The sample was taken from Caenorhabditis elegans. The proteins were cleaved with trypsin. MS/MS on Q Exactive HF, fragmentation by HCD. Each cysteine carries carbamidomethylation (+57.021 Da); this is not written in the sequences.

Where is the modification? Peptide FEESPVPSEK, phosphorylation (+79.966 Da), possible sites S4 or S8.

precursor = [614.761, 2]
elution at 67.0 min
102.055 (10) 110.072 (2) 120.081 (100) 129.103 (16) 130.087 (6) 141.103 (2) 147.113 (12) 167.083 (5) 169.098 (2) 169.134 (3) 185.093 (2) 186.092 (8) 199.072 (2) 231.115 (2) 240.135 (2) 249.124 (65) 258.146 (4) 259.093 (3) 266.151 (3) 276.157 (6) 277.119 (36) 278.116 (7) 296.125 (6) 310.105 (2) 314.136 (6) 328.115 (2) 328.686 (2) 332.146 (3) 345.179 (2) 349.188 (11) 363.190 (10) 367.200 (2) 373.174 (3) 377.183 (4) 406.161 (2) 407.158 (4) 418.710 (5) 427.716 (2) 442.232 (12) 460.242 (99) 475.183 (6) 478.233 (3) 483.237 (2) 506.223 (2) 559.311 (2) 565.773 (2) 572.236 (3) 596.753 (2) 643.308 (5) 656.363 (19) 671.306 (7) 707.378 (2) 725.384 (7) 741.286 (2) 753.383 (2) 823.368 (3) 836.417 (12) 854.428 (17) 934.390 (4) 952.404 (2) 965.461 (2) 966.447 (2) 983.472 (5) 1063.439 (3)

The modification must be on S4, not on S8, to fit y4 at 460.242, y5 at 559.311 and y6 at 656.363. Site = S4; peptide = FEES[Phospho]PVPSEK.

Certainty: 99%
Fragment matches: 102.055 E immonium, 120.081 F immonium, 129.103 y1-H2O, 130.087 y1-NH3, 147.113 y1, 167.083 int(PS-H2O), 185.093 int(PS), 249.124 a2, 258.146 y2-H2O, 259.093 int(EE), 276.157 y2, 277.119 b2, 296.125 int(PSE-H2O), 314.136 int(PSE), 328.686 y6 2+, 345.179 y3-H2O, 363.190 y3, 406.161 b3, 427.716 y8-H3PO4 2+, 442.232 y4-H2O, 460.242 y4, 475.183 b4-H3PO4, 559.311 y5, 565.773 p-H3PO4 2+, 572.236 b5-H3PO4, 656.363 y6, 671.306 b6-H3PO4, 725.384 y7-H3PO4, 823.368 y7, 854.428 y8-H3PO4, 934.390 y8-H2O, 952.404 y8, 983.472 y9-H3PO4, 1063.439 y9-H2O